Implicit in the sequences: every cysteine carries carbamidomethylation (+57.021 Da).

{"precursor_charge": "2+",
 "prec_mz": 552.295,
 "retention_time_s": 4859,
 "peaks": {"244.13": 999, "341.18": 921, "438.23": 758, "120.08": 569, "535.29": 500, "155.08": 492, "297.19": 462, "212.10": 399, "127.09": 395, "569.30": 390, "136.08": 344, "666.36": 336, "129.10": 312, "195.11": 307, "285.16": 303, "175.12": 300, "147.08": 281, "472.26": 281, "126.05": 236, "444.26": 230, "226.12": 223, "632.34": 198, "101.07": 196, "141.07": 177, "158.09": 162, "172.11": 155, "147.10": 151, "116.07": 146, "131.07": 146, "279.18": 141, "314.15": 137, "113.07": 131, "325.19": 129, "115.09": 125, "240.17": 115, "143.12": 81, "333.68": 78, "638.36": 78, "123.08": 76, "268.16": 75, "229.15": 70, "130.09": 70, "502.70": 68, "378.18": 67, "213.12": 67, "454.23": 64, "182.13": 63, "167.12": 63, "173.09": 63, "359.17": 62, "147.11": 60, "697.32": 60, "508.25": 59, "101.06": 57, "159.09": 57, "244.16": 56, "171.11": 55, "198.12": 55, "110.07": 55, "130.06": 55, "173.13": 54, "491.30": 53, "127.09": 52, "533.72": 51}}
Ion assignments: no assignments
Best hit: no confident match
Observed mass: 1102.575 Da

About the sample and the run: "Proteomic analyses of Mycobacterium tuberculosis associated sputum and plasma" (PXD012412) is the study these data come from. Species in the dataset: Mycobacterium tuberculosis and Homo sapiens. Conditions of this sample: extract: FASP tryptic digest. Proteins were cut into peptides with trypsin. Spectra were recorded on Q Exactive using HCD fragmentation.